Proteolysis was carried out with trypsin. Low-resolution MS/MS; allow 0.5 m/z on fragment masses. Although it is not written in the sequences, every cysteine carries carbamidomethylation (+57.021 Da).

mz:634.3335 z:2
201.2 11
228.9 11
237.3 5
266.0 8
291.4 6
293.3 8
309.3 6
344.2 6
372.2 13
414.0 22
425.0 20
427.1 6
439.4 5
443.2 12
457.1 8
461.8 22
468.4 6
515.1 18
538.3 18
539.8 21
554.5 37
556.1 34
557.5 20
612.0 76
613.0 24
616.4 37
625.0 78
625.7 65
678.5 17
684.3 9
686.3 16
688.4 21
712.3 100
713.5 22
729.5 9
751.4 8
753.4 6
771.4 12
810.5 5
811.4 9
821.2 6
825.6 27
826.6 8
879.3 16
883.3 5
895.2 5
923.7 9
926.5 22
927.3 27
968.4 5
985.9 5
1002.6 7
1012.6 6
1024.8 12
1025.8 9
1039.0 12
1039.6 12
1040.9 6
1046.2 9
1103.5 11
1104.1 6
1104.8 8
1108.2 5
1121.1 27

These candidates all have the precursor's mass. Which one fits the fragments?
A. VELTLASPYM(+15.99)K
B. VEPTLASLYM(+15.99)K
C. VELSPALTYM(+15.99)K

Candidate A.

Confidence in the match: 0.98
Assignments: {"712.3": "y6", "625.0": "precursor-H2O++", "554.5": "y4", "556.1": "b5", "825.6": "y7", "926.5": "y8", "713.5": "y6 isotope", "538.3": "b5-H2O", "1039.6": "y9", "443.2": "b4", "228.9": "b2", "1103.5": "b10-H2O", "201.2": "a2", "811.4": "b8", "457.1": "y3", "826.6": "y7 isotope"}